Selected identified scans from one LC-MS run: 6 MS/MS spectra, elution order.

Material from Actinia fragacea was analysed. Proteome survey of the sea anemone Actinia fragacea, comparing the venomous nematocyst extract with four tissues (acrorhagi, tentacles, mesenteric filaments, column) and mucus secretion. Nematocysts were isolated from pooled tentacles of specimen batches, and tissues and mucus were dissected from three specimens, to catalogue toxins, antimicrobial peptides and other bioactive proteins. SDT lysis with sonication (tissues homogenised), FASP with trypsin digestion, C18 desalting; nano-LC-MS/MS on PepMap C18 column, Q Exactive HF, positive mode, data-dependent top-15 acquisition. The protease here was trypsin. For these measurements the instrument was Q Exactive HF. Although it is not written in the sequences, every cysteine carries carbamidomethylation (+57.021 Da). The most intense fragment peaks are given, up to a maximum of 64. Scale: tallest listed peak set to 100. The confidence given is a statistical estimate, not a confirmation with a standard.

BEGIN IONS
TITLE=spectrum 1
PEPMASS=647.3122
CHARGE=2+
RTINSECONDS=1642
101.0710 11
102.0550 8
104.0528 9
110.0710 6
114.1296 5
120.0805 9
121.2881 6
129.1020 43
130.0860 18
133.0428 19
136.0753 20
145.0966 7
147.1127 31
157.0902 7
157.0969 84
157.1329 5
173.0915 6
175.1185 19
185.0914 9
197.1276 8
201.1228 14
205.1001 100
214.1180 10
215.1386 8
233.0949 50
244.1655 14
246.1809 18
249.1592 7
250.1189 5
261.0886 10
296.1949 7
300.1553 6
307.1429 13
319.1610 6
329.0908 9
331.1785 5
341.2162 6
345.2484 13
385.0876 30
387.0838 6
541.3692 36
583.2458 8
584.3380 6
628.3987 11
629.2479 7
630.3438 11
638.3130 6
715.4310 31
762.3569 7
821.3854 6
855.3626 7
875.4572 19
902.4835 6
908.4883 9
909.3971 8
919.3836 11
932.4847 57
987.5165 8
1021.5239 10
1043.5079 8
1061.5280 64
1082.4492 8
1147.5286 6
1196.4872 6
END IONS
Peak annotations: a2 205.1001, internal-SP-CO 157.0969, y10 1061.5280, y9 932.4847, b2 233.0949, y1-H2O 129.1020, y5 541.3692, y1 147.1127, y7 715.4310, immonium C(cam) 133.0428, y8 875.4572, y1-NH3 130.0860, y2 246.1809, y3 345.2484, y6 628.3987, internal-ME 261.0886, immonium M 104.0528, internal-SP 185.0914, internal-PV 197.1276, y10-H2O 1043.5079, immonium E 102.0550, internal-PVV 296.1949
Sequence: TMEGCSSPVVVK
Confidence: 99%
Alternatives: -

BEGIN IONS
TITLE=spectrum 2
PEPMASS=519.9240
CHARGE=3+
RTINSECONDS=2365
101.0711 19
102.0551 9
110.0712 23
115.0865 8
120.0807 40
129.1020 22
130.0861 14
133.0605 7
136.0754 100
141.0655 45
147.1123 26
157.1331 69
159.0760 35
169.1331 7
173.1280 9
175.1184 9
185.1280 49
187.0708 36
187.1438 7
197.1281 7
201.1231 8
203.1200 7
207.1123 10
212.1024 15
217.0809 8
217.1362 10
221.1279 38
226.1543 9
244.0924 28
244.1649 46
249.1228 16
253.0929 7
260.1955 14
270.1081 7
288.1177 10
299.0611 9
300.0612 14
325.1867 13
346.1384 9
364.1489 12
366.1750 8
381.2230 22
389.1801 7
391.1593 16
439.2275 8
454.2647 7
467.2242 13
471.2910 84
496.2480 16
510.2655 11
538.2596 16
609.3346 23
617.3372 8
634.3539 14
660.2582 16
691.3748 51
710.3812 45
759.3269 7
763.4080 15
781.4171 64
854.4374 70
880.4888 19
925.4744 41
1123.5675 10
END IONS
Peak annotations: y7 781.4171, y2 244.1649, y6 710.3812, immonium F 120.0807, b2 187.0708, a2 159.0760, y1 147.1123, immonium H 110.0712, y5 609.3346, y3 381.2230, y1-H2O 129.1020, y8 880.4888, immonium Q 101.0711, y4 496.2480, internal-FDQ 391.1593, b6-H2O 660.2582, y7-H2O 763.4080, y1-NH3 130.0861, internal-TLDH 467.2242, internal-DTF 364.1489, y10 1123.5675, b3 288.1177, y2-H2O 226.1543, internal-DTF-H2O 346.1384, internal-LDH 366.1750, b7-H2O 759.3269, b3-H2O 270.1081
Sequence: ADTFDQVATLDHPK
Confidence: 99%
Alternatives: -

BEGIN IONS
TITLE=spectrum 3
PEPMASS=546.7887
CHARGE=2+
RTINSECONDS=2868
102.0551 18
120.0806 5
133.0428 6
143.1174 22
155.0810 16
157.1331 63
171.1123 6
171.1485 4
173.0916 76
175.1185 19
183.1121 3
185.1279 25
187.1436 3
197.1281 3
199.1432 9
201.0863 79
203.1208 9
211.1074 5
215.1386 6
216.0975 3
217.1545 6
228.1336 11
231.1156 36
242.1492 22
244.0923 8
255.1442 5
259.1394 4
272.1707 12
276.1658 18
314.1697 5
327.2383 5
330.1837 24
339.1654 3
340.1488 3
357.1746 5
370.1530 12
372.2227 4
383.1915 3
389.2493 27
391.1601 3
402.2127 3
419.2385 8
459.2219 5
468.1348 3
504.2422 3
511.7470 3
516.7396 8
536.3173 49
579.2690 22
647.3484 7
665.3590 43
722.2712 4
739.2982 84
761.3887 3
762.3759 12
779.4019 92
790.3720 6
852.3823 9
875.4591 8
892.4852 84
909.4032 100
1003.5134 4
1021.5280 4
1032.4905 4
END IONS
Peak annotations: y6 779.4019, y7 892.4852, b2 201.0863, a2 173.0916, y4 536.3173, y5 665.3590, y3 389.2493, y1 175.1185, y2 276.1658, immonium E 102.0551, y6-NH3 762.3759, internal-LN 228.1336, internal-NE 244.0923, y7-NH3 875.4591, y5-H2O 647.3484, internal-LT 215.1386, immonium F 120.0806, internal-ELN 357.1746, b3 314.1697, y8-H2O 1003.5134, y8 1021.5280, y2-NH3 259.1394, y3-NH3 372.2227, internal-NEF 391.1601, y6-H2O 761.3887, internal-LT-H2O 197.1281, internal-LNEF 504.2422, internal-LT-CO 187.1436, internal-ELN-H2O 339.1654, internal-NE-CO 216.0975
Sequence: AELNEFLTR
Confidence: 99%
Alternatives: -

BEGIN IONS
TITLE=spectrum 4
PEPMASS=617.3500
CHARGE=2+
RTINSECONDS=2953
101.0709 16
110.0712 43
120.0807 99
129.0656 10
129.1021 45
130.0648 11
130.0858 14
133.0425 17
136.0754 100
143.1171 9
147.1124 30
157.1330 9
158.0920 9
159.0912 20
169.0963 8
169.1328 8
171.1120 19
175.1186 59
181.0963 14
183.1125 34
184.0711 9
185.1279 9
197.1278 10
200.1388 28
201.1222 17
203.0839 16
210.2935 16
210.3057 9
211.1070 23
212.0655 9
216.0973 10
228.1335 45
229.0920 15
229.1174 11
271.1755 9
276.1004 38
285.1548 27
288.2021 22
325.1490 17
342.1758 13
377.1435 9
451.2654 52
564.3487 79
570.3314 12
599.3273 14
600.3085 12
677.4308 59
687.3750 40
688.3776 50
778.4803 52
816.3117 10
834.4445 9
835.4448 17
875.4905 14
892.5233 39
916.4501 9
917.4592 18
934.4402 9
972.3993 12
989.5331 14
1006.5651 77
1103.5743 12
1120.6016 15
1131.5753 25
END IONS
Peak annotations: immonium Y 136.0754, y4 564.3487, y8 1006.5651, y5 677.4308, y1 175.1186, y3 451.2654, y6 778.4803, b2 228.1335, y7 892.5233, a2 200.1388, b2-NH3 211.1070, y2 288.2021, b3-NH3 325.1490, internal-NN 229.0920, y9 1120.6016, y7-NH3 875.4905, y8-NH3 989.5331, b3 342.1758, y9-NH3 1103.5743, internal-NT 216.0973, y2-NH3 271.1755, y1-NH3 158.0920
Sequence: LNNNTILYLR
Confidence: 99%
Alternatives: -

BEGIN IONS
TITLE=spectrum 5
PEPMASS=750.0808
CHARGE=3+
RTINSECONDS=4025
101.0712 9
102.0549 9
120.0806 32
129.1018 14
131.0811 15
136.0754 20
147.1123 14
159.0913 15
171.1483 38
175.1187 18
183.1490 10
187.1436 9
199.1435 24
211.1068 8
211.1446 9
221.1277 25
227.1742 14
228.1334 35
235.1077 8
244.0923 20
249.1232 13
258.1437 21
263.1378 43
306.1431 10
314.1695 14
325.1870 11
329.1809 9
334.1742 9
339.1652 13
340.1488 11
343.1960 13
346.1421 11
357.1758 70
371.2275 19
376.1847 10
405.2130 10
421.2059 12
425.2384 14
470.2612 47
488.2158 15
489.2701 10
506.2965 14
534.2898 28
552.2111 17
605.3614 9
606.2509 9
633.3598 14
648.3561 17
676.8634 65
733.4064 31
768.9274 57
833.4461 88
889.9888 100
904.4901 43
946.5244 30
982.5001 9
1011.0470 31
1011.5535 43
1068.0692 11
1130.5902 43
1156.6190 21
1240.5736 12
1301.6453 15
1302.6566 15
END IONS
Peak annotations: y16^2 889.9888, y15^2 833.4461, b3 357.1758, y12^2 676.8634, y14^2 768.9274, b4 470.2612, y18^2 13C 1011.5535, b2 228.1334, y18^2 1011.0470, y13^2 733.4064, y17^2 946.5244, internal-NE 244.0923, y1 175.1187, y11^2 648.3561, internal-IEA 314.1695, internal-II 227.1742, b3-H2O 339.1652, y19^2 1068.0692, internal-NPL 325.1870, b3-NH3 340.1488, internal-PL-CO 183.1490, immonium E 102.0549, a3 329.1809, internal-PL 211.1446, b2-NH3 211.1068
Sequence: INEIIEAIGPANPLREEITR
Confidence: 99%
Alternatives: -

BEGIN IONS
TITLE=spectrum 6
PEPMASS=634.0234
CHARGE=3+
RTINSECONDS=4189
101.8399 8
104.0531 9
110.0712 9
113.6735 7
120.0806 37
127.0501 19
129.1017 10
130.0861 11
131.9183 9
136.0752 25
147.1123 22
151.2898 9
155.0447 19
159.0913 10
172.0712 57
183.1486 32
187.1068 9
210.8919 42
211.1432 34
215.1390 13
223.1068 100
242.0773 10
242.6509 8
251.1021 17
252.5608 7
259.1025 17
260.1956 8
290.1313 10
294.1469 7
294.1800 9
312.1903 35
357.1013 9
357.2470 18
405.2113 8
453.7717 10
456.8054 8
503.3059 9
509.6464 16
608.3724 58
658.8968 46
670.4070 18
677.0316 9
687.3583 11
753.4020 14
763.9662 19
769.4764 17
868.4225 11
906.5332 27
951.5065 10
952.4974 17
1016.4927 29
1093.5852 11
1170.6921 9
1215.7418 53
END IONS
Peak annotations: y11^2 608.3724, b2 172.0712, y11 1215.7418, y12^2 658.8968, internal-PIT 312.1903, internal-PI 211.1432, internal-PI-CO 183.1486, y8 906.5332, y1 147.1123, b2-NH3 155.0447, y14^2 763.9662, y3 357.2470, y6 670.4070, y7 769.4764, b3 259.1025, internal-IT 215.1390, y1-NH3 130.0861, b3-NH3 242.0773, y8^2 453.7717, y1-H2O 129.1017, immonium H 110.0712, b4-NH3 357.1013, internal-PIT-H2O 294.1800, y9^2 503.3059, y2 260.1956
Sequence: GNSDPITPLVHVLAEPIK
Confidence: 99%
Alternatives: -